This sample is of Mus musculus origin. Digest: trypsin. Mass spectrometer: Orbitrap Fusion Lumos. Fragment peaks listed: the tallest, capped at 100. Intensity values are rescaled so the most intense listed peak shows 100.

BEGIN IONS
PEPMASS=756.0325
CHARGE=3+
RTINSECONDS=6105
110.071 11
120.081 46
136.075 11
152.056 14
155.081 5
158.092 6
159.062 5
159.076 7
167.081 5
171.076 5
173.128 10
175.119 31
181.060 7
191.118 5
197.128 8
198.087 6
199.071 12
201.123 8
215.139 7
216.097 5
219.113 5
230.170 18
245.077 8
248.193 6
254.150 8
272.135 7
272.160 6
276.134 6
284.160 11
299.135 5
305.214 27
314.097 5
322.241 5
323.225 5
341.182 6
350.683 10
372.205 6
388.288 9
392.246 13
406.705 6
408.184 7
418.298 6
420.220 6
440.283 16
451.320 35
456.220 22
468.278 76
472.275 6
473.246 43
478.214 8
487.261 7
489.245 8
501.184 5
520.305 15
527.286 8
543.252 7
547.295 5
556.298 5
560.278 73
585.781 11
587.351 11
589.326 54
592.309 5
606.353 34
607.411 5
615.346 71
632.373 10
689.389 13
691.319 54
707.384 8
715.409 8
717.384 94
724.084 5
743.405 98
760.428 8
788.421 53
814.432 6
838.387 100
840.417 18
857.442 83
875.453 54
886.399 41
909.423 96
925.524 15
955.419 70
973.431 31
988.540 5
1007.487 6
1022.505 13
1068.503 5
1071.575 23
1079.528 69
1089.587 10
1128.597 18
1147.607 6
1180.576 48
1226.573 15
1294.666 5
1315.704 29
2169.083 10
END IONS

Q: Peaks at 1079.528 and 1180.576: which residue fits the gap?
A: Difference 101.048, in line with threonine (T) (residue mass 101.048).

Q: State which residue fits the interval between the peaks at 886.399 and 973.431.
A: For a gap of 87.032, the match is serine (S), with residue mass 87.032.

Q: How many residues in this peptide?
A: It contains 18 residues.

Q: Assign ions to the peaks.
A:
- 175.119: y_1
- 473.246: y_4
- 560.278: y_5
- 691.319: y_6
- 838.387: y_7
- 909.423: y_8
- 1022.505: y_9
- 1079.528: y_10
- 1180.576: y_11
- 392.246: b_1
- 520.305: b_2
- 886.399: b_5
- 973.431: b_6
- 158.092: y_1-NH3
- 272.135: y_2-NH3
- 456.220: y_4-NH3
- 543.252: y_5-NH3
- 589.326: b_3-H3PO4
- 717.384: b_4-H3PO4
- 788.421: b_5-H3PO4
- 875.453: b_6-H3PO4
- 955.419: b_6-H2O
- 988.540: b_7-H3PO4
- 1068.503: b_7-H2O
- 1089.587: b_8-H3PO4
- 1226.573: b_9-H2O
- 159.076: int AS
- 173.128: int SL-CO
- 191.118: int AF-CO
- 197.128: int LT-H2O
- 201.123: int SL
- 215.139: int LT
- 219.113: int AF
- 254.150: int ASL-H2O
- 272.160: int ASL
- 299.135: int PSN
- 120.081: immonium F
- 305.214: intact tag

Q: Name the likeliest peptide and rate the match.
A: (tmtpro)-SQS(ph)QASLTGLAFMSPSNR, probability 99%

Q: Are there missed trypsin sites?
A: None were missed.

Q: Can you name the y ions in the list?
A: y1, y4, y5, y6, y7, y8, y9, y10 and y11.